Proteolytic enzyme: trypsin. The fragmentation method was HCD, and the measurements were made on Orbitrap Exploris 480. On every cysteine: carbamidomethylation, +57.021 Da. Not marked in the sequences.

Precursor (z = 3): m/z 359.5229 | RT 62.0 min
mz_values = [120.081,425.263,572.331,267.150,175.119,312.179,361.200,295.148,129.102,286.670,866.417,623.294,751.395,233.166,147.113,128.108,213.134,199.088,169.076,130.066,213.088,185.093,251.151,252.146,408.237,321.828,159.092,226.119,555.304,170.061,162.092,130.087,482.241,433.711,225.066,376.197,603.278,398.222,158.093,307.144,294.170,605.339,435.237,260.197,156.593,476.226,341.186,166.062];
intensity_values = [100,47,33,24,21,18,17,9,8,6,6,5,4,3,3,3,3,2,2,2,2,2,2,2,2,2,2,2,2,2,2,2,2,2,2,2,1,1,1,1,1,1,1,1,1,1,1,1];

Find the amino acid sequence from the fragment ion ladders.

Precursor: m/z 359.5229; charge: 3+; neutral mass: 1075.547 Da.

Series: y; read from: C-terminus; start: water plus a proton (19.018):
y1 175.119: +156.101 = R
y2 361.200: +186.081 = W
y3 476.226: +115.026 = D
y4 623.294: +147.068 = F
y5 751.395: +128.101 = K
y6 866.417: +115.022 = D
Step from the last y ion to MH+: 210.14 = a gap consistent with L/I + P

So far the sequence reads (210.14 Da)DKFDWR, with masses in place of the unread parts.

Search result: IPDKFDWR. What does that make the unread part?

210.14 = IP (calculated 210.137)
The peptide's calculated mass is 1075.545 Da.

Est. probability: 0.99
Peak annotations:
120.081  imm(F)
158.093  y1-NH3
159.092  imm(W)
175.119  y1
185.093  PD-CO internal
213.088  PD internal
321.828  y7+++
361.200  y2
376.197  y5++
433.711  y6++
476.226  y3
482.241  y7++
603.278  PDKFD internal
623.294  y4
751.395  y5
866.417  y6